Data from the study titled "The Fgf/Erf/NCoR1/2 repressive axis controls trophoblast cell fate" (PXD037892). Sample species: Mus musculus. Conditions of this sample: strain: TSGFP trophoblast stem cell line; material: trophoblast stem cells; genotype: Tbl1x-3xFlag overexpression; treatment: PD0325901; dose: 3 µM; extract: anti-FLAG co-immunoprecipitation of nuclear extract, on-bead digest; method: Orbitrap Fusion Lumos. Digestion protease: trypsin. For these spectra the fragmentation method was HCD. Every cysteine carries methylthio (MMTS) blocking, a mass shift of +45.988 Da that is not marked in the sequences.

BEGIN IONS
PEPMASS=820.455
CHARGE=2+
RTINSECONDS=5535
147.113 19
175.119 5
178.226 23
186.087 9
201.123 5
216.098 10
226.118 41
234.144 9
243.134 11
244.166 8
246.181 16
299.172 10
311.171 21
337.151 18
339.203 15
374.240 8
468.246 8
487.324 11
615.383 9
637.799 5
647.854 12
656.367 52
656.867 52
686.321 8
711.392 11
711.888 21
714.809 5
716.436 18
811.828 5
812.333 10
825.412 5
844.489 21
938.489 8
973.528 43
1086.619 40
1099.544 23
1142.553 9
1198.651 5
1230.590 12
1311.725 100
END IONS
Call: LSQPQLEQTQLQVK
Probability: 0.99
Mods: none
Elemental formula: C71H122N20O24
Calculated monoisotopic mass: 1638.8941 Da
Share of listed intensity explained: 76%
Species: Mus musculus
Observed mass: 1638.895 Da
Residues the ladder does not order: L1-S2, P4-Q5
Matched peaks:
147.113	y1
201.123	b2
216.098	internal-SQ
226.118	internal-QP
243.134	internal-LE
246.181	y2
311.171	b3-H2O
339.203	internal-PQL
374.240	y3
468.246	internal-PQLE
487.324	y4
615.383	y5
647.854	y11-NH3^2+
656.367	y11^2+
656.867	y11^2+ isotope
711.392	y12-H2O^2+
711.888	y12-NH3^2+
716.436	y6
844.489	y7
973.528	y8
1086.619	y9
1311.725	y11